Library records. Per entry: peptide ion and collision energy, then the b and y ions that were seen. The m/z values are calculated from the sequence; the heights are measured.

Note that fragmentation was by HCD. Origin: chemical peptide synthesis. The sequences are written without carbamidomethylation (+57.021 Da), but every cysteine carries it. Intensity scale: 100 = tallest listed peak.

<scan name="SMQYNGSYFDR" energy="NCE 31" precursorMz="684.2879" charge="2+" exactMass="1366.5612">
<Mz>175.119 219.080 290.146 347.138 437.214 510.202 600.278 624.245 687.310 744.331 768.298 858.374 931.361 1021.437 1149.496</Mz>
<int>95 40 15 28 29 5 26 2 21 45 3 100 1 83 33</int>
<assignment>"y1" "b2" "y2" "b3" "y3" "b4" "y4" "b5" "y5" "y6" "b7" "y7" "b8" "y8" "y9"</assignment>
</scan>

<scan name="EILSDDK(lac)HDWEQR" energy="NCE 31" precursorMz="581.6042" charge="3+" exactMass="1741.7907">
<Mz>175.119 243.134 303.178 356.218 367.167 432.220 435.696 535.754 593.268 618.299 650.781 694.297 733.326 750.839 807.381 870.385 873.420 1185.528</Mz>
<int>71 68 25 4 4 10 14 13 25 12 31 100 18 46 3 24 1 1</int>
<assignment>"y1" "b2" "y2" "b3" "y5++" "y3" "y6++" "y7++" "y8++" "y4" "y9++" "y10++" "y5" "y11++" "y12++" "y6" "b7" "y8"</assignment>
</scan>

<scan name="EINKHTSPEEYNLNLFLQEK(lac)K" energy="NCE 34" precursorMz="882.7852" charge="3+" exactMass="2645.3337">
<Mz>147.113 243.134 347.229 357.177 485.272 622.331 778.373 1481.800</Mz>
<int>100 68 33 51 30 58 27 50</int>
<assignment>"y1" "b2" "y2" "b3" "b4" "b5" "b13++" "y11"</assignment>
</scan>

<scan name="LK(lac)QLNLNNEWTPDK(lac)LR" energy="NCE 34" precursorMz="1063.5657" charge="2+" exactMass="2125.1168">
<Mz>175.119 288.203 314.207 442.266 488.319 555.350 669.393 700.399 801.446 987.526 1010.563 1116.568 1230.611 1344.654 1457.738 1571.781 1684.865 1812.924</Mz>
<int>72 23 83 68 55 8 8 100 42 49 9 18 28 58 25 40 16 12</int>
<assignment>"y1" "y2" "b2" "b3" "y3" "b4" "b5" "y5" "y6" "y7" "b8" "y8" "y9" "y10" "y11" "y12" "y13" "y14"</assignment>
</scan>

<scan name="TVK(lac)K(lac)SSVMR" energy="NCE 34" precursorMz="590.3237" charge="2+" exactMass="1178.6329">
<Mz>175.119 201.123 306.159 390.208 401.239 405.228 490.266 492.260 539.800 579.292 601.356 688.388 779.408 979.524 1078.593</Mz>
<int>14 11 6 1 19 3 32 11 2 63 1 1 69 100 3</int>
<assignment>"y1" "b2" "y2" "y6++" "b3" "y3" "y7++" "y4" "y8++" "y5" "b4" "b5" "y6" "y7" "y8"</assignment>
</scan>

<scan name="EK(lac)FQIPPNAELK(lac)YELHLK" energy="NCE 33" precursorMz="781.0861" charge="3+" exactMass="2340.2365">
<Mz>147.113 260.197 330.166 397.256 477.234 510.340 605.293 763.914 802.446 812.441 1002.562 1115.646 1244.688 1526.821 1623.874</Mz>
<int>19 13 30 16 8 9 14 11 15 100 11 12 9 16 9</int>
<assignment>"y1" "y2" "b2" "y3" "b3" "y4" "b4" "y12++" "y6" "y13++" "y7" "y8" "y9" "y12" "y13"</assignment>
</scan>

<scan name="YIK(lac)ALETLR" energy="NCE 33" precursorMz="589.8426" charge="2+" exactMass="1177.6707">
<Mz>175.119 277.155 288.203 389.251 451.769 477.271 508.311 518.293 548.308 631.377 702.414 902.531 1015.615</Mz>
<int>13 6 3 9 8 11 3 11 2 29 65 100 5</int>
<assignment>"y1" "b2" "y2" "y3" "y7++" "b3" "y8++" "y4" "b4" "y5" "y6" "y7" "y8"</assignment>
</scan>

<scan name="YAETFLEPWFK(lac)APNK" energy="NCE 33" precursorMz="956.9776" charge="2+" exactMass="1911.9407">
<Mz>147.113 235.108 261.156 358.208 364.150 429.246 465.198 629.362 776.430 962.509 1059.562 1188.605 1301.689 1448.757 1549.805</Mz>
<int>13 41 15 50 19 45 9 26 18 5 100 23 21 7 6</int>
<assignment>"y1" "b2" "y2" "y3" "b3" "y4" "b4" "y5" "y6" "y7" "y8" "y9" "y10" "y11" "y12"</assignment>
</scan>

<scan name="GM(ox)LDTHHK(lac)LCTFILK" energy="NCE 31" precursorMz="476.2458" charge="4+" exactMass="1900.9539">
<Mz>147.113 187.144 205.064 260.197 260.678 318.148 373.281 427.862 504.732 520.349 534.223 561.274 621.397 641.289 792.914 1008.457</Mz>
<int>100 25 22 61 3 2 52 2 34 19 3 29 10 4 3 3</int>
<assignment>"y1" "y3++" "b2" "y2" "y4++" "b3" "y3" "b10+++" "b8++" "y4" "b5" "b9++" "y5" "b10++" "y12++" "b8"</assignment>
</scan>

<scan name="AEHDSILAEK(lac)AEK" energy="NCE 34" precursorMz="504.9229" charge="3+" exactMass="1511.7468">
<Mz>147.113 201.087 274.158 276.155 338.146 338.679 347.193 374.198 430.740 453.173 540.205 547.309 653.289 676.351 747.388 766.373 837.410 860.472 966.453</Mz>
<int>9 3 1 4 3 1 9 1 1 6 17 14 17 15 100 5 2 7 2</int>
<assignment>"y1" "b2" "y4++" "y2" "b3" "y5++" "y3" "y6++" "y7++" "b4" "b5" "y4" "b6" "y5" "y6" "b7" "b8" "y7" "b9"</assignment>
</scan>

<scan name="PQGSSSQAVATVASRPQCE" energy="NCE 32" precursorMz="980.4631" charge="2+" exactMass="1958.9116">
<Mz>226.119 283.140 370.172 524.248 533.202 672.295 743.332 826.921 842.400 847.373 1047.489 1118.526 1217.594 1288.631 1427.724 1734.807</Mz>
<int>100 26 28 13 29 12 11 22 55 8 39 94 46 62 11 38</int>
<assignment>"b2" "b3" "b4" "y9++" "y4" "b7" "b8" "b17++" "b9" "y7" "y9" "y10" "y11" "y12" "b15" "y17"</assignment>
</scan>

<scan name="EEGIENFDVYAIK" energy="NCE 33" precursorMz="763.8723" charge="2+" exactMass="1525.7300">
<Mz>147.113 259.092 260.197 316.114 331.234 429.198 494.297 593.366 708.393 855.461 969.504 1098.547 1211.631 1268.652</Mz>
<int>42 35 27 53 44 6 72 34 42 47 64 100 6 39</int>
<assignment>"y1" "b2" "y2" "b3" "y3" "b4" "y4" "y5" "y6" "y7" "y8" "y9" "y10" "y11"</assignment>
</scan>